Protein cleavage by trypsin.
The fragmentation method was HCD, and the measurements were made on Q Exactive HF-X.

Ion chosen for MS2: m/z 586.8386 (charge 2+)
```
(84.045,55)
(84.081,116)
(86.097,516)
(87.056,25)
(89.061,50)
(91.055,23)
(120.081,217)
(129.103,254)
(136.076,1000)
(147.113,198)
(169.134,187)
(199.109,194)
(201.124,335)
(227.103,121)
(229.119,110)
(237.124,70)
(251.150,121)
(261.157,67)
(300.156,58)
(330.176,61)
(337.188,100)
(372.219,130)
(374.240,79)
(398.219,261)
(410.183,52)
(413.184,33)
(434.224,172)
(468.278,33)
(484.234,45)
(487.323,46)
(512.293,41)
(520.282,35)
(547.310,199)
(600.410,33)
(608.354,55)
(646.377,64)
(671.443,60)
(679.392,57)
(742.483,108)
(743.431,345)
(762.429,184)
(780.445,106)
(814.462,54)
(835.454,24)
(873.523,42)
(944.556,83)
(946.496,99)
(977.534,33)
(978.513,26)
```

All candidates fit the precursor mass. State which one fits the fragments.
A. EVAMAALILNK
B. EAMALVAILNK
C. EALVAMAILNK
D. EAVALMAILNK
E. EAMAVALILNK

A (EVAMAALILNK). Tally of matched b and y ions: 11 for A, 4 for B, 4 for C, 6 for D and 6 for E.

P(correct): 0.99
Ions assigned: Imm-E-H2O 84.045; Imm-K-NH3 84.081; Imm-L/I 86.097; Imm-N 87.056; y1-H2O 129.103; y1 147.113; a2 201.124; b2 229.119; y2 261.157; b3 300.156; y3 374.240; b4-H2O 413.184; y4 487.323; y5 600.410; y6 671.443; y7 742.483; y8 873.523; y9 944.556